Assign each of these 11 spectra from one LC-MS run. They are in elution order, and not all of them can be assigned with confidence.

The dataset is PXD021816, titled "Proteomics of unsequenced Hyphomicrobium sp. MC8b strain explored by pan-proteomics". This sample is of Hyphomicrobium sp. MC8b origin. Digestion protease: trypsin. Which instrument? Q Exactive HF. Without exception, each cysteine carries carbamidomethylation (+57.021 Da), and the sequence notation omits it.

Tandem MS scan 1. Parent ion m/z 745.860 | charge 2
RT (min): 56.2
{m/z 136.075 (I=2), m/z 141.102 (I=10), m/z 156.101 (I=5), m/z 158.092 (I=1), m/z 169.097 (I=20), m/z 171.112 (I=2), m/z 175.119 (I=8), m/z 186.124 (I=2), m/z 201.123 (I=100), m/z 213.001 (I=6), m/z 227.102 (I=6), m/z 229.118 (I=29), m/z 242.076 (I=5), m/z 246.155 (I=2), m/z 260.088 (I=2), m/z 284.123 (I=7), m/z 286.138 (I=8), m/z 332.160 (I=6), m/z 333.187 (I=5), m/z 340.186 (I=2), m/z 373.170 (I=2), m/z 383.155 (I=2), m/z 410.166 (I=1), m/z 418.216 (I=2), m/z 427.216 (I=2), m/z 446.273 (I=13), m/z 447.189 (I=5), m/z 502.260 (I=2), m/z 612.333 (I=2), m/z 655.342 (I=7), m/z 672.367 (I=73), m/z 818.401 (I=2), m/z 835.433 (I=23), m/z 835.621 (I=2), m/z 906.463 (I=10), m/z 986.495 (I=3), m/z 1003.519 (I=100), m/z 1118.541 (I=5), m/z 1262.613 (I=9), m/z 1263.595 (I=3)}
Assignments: none made
Sequence: unassigned

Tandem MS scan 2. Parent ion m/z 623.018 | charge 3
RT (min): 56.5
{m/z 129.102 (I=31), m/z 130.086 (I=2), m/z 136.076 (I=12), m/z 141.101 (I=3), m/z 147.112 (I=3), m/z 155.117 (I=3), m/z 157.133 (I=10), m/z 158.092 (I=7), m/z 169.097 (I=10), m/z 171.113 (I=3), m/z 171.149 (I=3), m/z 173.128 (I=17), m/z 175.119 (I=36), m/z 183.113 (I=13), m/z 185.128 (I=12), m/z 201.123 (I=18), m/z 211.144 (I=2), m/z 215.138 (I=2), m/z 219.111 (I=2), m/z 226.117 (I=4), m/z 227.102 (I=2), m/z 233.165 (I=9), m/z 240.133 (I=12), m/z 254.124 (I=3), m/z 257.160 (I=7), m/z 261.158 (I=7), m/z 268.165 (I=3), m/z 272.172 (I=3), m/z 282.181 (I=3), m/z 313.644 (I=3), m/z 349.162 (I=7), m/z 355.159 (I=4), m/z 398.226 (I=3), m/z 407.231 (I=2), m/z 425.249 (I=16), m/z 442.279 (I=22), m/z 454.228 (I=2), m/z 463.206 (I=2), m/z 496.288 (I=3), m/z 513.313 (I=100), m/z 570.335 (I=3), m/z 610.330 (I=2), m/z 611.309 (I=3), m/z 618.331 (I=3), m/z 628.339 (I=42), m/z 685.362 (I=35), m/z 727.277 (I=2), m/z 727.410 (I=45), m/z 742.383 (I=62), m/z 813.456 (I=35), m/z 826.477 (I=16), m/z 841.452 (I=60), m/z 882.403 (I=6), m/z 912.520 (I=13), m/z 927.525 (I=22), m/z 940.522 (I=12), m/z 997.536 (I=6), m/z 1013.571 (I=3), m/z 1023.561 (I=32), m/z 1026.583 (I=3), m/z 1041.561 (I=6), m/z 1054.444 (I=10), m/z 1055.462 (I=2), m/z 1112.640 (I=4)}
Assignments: none made
Sequence: not identified

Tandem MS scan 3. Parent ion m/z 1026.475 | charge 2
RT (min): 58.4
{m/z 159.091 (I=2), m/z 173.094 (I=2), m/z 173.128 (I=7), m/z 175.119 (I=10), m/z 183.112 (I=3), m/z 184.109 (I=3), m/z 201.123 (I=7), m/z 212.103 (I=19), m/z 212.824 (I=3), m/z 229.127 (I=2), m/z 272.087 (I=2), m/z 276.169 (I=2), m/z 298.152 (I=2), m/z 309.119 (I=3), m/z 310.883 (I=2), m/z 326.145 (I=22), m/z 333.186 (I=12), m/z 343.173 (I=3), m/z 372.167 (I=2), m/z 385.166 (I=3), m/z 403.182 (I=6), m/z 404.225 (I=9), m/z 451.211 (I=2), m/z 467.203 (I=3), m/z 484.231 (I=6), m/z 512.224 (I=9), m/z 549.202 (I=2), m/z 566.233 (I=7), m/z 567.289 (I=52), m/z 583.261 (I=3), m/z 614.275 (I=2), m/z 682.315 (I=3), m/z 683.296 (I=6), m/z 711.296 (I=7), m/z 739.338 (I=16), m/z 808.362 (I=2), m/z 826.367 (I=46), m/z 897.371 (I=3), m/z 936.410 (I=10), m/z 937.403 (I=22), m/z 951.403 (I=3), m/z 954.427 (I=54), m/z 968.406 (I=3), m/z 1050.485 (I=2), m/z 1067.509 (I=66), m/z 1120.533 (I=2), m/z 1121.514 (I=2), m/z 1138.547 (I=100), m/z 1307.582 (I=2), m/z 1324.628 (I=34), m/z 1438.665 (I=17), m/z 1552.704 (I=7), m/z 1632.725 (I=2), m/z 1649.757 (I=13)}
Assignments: 175.12 y1 +R, 276.17 y2 +T, 333.19 y3 +G, 404.23 y4 +A, 567.29 y5 +Y, 682.32 y6 +D, 739.34 y7 +G, 826.37 y8 +S, 954.43 y9 +Q, 201.12 b2 +LS, 808.36 y8-H2O, 936.41 y9-H2O, 937.40 y9-NH3, 183.11 b2-H2O, 173.13 a2, 184.11 internal PN-CO, 212.10 internal PN, 326.15 internal PNN, 372.17 internal NWA, 512.22 internal PNNW, 583.26 internal PNNWA, 159.09 imm W
Sequence: LSADPNNWAQQSGDYAGTR picked at isotope +1
Est. probability: 85%
Explained intensity: 50%
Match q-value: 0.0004

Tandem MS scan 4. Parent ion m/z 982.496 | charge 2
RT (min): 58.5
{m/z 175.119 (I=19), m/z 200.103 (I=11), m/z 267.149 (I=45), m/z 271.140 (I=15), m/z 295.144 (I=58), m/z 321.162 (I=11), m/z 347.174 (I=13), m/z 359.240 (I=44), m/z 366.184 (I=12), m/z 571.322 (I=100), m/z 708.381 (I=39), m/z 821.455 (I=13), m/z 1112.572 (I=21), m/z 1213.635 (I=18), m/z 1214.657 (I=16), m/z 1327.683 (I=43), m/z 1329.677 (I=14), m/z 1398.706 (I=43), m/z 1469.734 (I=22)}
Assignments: 175.12 y1 +R, 359.24 y3 +AI, 571.32 y5 +PD, 708.38 y6 +H, 821.46 y7 +L, 1112.57 y10 +GAY, 1213.64 y11 +T, 1327.68 y12 +N, 1398.71 y13 +A, 1469.73 y14 +A, 295.14 b2 +FF, 366.18 b3 +A, 267.15 a2, 200.10 internal AQ, 271.14 internal AQA, 347.17 internal FAQ
Sequence: FFAQAANTGAYLHPDAIR picked at isotope +1
Est. probability: 99%
Explained intensity: 92%
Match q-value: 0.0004

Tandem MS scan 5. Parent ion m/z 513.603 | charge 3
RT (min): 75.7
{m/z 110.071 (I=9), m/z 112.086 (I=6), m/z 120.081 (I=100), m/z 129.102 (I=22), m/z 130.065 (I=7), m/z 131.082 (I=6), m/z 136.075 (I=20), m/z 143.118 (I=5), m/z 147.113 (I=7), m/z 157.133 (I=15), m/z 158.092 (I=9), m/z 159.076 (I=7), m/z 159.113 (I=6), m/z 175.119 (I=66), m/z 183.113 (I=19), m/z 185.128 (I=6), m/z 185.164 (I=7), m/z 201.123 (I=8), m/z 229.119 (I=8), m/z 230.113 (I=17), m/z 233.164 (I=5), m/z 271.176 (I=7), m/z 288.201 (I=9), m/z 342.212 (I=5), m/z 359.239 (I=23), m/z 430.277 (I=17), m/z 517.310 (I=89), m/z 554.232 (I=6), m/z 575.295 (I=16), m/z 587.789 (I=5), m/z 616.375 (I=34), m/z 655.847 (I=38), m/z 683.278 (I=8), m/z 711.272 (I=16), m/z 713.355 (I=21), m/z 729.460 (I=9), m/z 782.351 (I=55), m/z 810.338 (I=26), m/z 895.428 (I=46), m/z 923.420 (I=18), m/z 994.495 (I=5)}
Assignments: none made
Sequence: unassigned

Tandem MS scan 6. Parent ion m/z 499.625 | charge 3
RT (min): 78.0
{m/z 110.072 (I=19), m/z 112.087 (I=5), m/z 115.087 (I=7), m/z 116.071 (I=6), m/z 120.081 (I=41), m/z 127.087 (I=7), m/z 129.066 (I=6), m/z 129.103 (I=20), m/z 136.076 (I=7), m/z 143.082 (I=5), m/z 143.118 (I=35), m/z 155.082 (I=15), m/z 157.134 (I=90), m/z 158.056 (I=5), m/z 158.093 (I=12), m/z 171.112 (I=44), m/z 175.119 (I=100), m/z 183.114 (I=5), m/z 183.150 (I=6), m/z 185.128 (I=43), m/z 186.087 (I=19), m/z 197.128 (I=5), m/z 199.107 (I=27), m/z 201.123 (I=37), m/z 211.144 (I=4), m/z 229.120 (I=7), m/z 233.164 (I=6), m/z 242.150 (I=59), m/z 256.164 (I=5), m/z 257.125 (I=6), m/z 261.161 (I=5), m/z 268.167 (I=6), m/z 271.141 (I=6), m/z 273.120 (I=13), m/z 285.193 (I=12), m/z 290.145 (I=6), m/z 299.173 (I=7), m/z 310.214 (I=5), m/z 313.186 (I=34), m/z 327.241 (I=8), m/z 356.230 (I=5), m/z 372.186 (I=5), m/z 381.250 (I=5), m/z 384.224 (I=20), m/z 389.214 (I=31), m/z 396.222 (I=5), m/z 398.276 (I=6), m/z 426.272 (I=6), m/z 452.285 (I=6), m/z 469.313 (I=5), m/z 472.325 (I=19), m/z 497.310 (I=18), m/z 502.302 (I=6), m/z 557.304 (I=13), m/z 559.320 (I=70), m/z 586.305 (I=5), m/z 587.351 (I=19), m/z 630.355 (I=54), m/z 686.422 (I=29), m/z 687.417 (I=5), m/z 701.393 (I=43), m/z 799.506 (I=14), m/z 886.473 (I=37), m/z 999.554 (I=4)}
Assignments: 175.12 y1 +R, 290.15 y2 +D, 389.21 y3 +V, 502.30 y4 +I, 559.32 y5 +G, 630.36 y6 +A, 701.39 y7 +A, 886.47 y9 +GQ, 999.55 y10 +I, 185.13 b2 +AL, 242.15 b3 +G, 426.27 b5 +IA, 497.31 b6 +A, 158.09 y1-NH3, 273.12 y2-NH3, 372.19 y3-NH3, 157.13 a2, 398.28 a5, 469.31 a6, 115.09 internal AA-CO, 129.07 internal AG, 143.08 internal AA, 143.12 internal LG-CO, 171.11 internal LG, 186.09 internal GQ, 256.16 internal IAA, 257.13 internal GQA, 271.14 internal QAA, 299.17 internal IGQ, 313.19 internal GIAA, 112.09 imm R-NH3
Sequence: ALGIAAIGQAAGIVDR picked at isotope +1
Est. probability: 99%
Explained intensity: 67%
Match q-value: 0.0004

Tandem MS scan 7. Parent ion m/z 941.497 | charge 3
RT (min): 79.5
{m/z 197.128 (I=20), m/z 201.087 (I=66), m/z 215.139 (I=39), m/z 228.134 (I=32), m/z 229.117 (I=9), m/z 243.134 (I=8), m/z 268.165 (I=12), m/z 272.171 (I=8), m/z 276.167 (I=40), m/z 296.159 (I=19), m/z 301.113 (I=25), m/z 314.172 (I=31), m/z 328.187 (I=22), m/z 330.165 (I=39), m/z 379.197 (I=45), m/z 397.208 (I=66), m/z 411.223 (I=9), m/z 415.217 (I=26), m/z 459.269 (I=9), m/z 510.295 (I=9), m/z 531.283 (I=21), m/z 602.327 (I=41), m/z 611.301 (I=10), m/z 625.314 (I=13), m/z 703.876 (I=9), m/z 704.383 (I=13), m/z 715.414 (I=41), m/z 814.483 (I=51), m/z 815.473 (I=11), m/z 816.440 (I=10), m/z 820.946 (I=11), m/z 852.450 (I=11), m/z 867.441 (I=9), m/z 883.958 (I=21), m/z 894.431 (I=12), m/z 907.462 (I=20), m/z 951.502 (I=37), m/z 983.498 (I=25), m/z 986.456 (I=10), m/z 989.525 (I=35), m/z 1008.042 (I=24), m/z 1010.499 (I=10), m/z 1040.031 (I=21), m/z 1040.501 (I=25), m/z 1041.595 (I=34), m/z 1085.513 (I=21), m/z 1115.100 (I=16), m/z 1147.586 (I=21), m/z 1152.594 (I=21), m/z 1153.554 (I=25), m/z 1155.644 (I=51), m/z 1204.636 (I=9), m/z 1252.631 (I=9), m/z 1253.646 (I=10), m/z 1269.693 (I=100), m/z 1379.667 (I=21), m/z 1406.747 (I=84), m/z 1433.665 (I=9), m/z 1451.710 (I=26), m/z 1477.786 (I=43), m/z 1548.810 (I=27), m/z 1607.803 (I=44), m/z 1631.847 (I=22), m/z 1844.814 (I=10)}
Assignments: 531.28 y4, 602.33 y5 +A, 715.41 y6 +I, 814.48 y7 +V, 1041.60 y10 +GGI, 1155.64 y11 +N, 1269.69 y12 +N, 1406.75 y13 +H, 703.88 y13++, 1477.79 y14 +A, 1548.81 y15 +A, 883.96 y17++ +AM[+15.9949], 983.50 y19++ +AQ, 1040.03 y20++ +L, 201.09 b2 +EA, 314.17 b3 +L, 415.22 b4 +T, 1631.85 y16-CH4SO, 951.50 y19-CH4SO++, 1008.04 y20-CH4SO++, 296.16 b3-H2O, 397.21 b4-H2O, 510.30 b5-H2O, 625.31 b6-H2O, 197.13 internal LT-H2O, 215.14 internal LT, 228.13 internal QV, 229.12 internal LD, 328.19 internal LDV, 330.17 internal TLD, 704.38 y13++ isotope
Sequence: EALTLDVLAQAM[+15.9949]AAHNNGGIVIAQVER picked at isotope +2
Est. probability: 99%
Explained intensity: 65%
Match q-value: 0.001

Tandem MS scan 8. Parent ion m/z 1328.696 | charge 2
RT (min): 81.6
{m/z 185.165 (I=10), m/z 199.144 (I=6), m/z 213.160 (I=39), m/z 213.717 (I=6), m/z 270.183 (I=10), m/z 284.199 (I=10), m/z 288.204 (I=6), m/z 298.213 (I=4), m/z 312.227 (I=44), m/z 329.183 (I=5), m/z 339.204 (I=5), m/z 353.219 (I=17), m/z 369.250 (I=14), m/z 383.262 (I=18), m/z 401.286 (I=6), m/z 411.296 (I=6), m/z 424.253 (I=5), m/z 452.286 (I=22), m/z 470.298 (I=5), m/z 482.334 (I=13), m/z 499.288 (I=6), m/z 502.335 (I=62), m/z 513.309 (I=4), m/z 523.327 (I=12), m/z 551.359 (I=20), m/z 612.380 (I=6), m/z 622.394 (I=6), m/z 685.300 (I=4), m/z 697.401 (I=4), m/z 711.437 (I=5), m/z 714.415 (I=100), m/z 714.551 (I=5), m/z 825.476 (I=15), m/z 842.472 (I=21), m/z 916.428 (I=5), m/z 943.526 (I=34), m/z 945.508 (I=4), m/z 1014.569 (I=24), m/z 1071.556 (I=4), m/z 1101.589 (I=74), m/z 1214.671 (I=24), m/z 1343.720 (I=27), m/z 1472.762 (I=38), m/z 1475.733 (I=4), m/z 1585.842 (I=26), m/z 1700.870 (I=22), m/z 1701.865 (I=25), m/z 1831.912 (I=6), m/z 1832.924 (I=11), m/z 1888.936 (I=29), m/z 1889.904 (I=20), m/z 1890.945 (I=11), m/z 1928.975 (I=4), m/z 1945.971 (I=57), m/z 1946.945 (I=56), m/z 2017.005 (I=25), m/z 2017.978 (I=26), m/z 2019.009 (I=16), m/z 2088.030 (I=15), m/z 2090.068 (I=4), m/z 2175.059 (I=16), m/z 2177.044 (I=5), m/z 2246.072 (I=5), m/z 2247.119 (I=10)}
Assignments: none made
Sequence: unassigned

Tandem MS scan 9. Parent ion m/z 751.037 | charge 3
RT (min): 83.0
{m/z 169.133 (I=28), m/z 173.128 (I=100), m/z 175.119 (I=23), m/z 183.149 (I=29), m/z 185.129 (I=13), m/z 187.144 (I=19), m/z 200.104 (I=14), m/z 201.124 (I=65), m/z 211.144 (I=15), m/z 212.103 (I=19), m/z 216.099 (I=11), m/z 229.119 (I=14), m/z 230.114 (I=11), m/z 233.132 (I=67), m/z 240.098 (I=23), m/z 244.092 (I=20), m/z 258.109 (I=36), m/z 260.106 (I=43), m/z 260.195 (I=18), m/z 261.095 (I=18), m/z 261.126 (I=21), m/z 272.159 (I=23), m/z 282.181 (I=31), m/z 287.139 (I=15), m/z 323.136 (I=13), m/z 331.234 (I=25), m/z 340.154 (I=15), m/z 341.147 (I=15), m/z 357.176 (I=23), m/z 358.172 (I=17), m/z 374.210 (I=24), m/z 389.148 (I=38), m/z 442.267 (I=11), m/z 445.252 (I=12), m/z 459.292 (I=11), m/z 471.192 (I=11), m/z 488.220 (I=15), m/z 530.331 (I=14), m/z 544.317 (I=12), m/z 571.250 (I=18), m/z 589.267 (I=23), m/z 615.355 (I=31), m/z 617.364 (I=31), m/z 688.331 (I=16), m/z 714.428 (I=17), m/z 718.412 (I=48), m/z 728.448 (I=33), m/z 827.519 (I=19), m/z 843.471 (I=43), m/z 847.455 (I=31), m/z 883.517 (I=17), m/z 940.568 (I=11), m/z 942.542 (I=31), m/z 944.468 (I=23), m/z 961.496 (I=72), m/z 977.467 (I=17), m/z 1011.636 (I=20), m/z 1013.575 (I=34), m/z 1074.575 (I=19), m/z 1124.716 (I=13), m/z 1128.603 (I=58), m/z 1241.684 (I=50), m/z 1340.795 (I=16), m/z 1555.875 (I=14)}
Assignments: none made
Sequence: not identified

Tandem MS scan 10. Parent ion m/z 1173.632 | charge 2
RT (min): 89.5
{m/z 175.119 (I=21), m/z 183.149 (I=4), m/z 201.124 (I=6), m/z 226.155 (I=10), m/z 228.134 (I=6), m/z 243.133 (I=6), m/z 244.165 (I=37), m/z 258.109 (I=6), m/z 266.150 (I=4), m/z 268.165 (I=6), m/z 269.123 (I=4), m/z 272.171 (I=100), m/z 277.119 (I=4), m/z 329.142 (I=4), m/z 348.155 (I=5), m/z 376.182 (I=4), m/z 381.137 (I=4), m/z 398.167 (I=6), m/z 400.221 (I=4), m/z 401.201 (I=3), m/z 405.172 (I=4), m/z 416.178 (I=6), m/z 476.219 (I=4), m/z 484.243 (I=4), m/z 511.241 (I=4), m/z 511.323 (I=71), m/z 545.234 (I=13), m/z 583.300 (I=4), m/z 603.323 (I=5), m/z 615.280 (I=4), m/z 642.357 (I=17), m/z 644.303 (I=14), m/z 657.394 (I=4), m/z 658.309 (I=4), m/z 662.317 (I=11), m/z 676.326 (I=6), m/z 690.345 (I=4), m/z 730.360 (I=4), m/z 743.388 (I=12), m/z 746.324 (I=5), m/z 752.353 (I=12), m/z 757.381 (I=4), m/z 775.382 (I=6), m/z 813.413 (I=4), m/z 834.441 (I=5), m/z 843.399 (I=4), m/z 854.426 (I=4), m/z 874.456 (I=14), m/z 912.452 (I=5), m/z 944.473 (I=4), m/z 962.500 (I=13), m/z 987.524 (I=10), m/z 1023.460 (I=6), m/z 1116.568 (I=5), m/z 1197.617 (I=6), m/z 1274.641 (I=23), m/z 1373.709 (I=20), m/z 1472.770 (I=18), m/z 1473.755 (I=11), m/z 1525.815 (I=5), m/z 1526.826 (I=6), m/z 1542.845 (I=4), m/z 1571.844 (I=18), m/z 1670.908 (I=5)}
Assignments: 244.17 y2 +PK, 511.32 y5 +PGL, 642.36 y6 +M, 874.46 y8 +MT, 987.52 y9 +I, 1116.57 y10 +E, 1274.64 y12 +TG, 1373.71 y13 +V, 1472.77 y14 +V, 1571.84 y15 +V, 226.16 y2-H2O, 834.44 y16-NH3++, 258.11 internal GAE, 268.17 internal PGL, 329.14 internal AGAE, 348.16 internal AEF, 401.20 internal TGEI, 405.17 internal GAEF
Sequence: LAAGAEFIVVVTGEIMTMPGLPK picked at isotope +2
Est. probability: 90%
Explained intensity: 42%
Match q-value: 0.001

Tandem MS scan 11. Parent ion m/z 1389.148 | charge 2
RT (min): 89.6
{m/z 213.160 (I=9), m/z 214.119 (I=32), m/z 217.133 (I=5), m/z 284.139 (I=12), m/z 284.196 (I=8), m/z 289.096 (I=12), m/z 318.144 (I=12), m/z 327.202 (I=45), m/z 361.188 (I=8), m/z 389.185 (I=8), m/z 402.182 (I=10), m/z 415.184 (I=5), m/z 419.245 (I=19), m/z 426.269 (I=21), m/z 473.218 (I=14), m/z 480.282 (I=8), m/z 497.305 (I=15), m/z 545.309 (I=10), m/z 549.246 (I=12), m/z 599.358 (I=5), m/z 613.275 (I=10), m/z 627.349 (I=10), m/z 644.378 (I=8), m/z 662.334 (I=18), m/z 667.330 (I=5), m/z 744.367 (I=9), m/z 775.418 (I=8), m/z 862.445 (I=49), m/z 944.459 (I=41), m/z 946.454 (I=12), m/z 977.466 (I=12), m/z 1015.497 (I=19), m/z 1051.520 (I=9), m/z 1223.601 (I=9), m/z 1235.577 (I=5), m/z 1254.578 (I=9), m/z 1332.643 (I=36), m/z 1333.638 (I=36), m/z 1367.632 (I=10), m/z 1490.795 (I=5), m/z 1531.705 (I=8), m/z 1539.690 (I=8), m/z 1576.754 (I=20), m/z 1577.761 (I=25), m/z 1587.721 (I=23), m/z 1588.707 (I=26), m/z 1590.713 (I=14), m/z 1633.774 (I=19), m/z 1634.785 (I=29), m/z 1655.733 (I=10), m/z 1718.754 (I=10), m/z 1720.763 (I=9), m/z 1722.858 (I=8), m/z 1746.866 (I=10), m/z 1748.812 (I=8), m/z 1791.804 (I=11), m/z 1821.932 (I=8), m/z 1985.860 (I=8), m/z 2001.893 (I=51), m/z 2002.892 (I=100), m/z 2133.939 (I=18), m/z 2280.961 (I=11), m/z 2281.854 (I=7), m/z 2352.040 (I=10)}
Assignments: 549.25 y4, 662.33 y5 +L, 862.45 y7 +SI, 977.47 y8 +D, 1367.63 y11 +NFE, 1587.72 y13 +GY, 1718.75 y14 +M, 214.12 b2 +NV, 327.20 b3 +L, 426.27 b4 +V, 497.31 b5 +A, 644.38 b6 +F, 775.42 b7 +M, 2001.89 b17, 1235.58 y10-H2O, 480.28 b5-NH3, 627.35 b6-NH3, 284.20 internal LVA, 2002.89 b17 isotope
Sequence: NVLVAFMPWMGYNFEDSILMNER picked at isotope +1
Est. probability: 95%
Explained intensity: 43%
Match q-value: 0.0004